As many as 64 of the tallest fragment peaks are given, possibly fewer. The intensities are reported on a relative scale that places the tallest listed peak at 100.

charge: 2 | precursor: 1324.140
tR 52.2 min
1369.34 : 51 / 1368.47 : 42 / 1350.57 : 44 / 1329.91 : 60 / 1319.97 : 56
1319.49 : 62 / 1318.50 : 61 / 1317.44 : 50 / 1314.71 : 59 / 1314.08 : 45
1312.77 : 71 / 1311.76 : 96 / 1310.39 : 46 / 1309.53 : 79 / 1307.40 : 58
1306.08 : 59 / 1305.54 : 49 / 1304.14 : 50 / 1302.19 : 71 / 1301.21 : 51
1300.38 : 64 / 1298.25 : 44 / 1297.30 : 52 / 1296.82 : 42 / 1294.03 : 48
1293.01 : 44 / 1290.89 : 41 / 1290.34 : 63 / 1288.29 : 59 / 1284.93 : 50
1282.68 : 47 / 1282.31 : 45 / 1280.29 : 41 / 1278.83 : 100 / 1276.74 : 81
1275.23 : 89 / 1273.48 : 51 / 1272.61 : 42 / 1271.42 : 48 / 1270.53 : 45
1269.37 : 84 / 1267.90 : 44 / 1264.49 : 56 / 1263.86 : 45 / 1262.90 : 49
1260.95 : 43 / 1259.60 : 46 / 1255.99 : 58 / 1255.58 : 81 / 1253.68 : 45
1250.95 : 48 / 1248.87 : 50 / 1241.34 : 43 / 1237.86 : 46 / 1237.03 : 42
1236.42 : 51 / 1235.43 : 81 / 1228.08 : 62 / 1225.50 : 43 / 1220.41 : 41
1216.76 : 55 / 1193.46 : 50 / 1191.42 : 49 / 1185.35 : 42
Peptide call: YADDSM[Oxidation]IIPVTNPLDPMAYITYK, probability 55%
Fragment ions:
1311.76 → y11
1312.77 → y11 13C

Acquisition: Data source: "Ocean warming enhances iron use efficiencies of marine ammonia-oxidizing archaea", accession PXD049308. The sample was taken from Nitrosopumilus maritimus SCM1. Digestion protease: trypsin. Instrument = Orbitrap Fusion. Fragment masses are of low resolution, good to about 0.5 m/z.